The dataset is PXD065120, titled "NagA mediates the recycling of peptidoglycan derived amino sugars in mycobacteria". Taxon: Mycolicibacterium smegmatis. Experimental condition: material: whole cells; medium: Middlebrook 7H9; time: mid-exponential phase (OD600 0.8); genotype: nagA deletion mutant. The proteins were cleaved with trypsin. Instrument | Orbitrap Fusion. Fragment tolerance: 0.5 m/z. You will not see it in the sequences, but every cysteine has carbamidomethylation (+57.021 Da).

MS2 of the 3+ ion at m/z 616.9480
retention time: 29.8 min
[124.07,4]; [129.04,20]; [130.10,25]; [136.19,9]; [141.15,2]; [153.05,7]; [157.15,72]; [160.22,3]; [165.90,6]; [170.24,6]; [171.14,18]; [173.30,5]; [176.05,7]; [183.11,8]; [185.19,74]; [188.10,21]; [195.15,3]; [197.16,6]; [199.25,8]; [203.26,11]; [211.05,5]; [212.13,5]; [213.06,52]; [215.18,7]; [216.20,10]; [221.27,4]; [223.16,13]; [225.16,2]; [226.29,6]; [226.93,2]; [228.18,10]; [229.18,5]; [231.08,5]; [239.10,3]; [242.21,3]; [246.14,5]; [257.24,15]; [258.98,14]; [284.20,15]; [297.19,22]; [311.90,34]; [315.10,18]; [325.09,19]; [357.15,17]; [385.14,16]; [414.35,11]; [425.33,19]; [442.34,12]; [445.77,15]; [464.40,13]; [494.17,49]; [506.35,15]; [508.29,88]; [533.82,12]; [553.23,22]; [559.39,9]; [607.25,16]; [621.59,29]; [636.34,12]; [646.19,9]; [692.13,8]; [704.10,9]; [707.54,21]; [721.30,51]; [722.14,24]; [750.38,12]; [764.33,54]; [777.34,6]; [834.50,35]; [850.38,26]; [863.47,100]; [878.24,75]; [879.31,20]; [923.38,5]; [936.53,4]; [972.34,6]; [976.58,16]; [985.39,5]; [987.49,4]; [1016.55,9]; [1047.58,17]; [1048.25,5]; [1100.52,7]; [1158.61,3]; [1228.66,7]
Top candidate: RDAMFAGEHINTSEDR
Reliability: very strong
PTMs: none | Calculated monoisotopic mass: 1847.8221 Da | Precursor mass error: +0.1 ppm | Cleavages seen: 7 of 15 | Source protein: Glucose-6-phosphate isomerase (pgi, A0R3N9) | Position in protein: 77-92 | Taxon: Mycolicibacterium smegmatis | Observed mass: 1847.822 Da
Assigned peaks: {"506.35": "y4", "607.25": "y5", "721.30": "y6", "834.50": "y7", "1100.52": "y9", "1228.66": "y11", "878.24": "b8", "508.29": "b9++", "157.15": "y1-H2O", "129.04": "a1", "315.10": "a3", "722.14": "y6 isotope", "879.31": "b8 isotope"}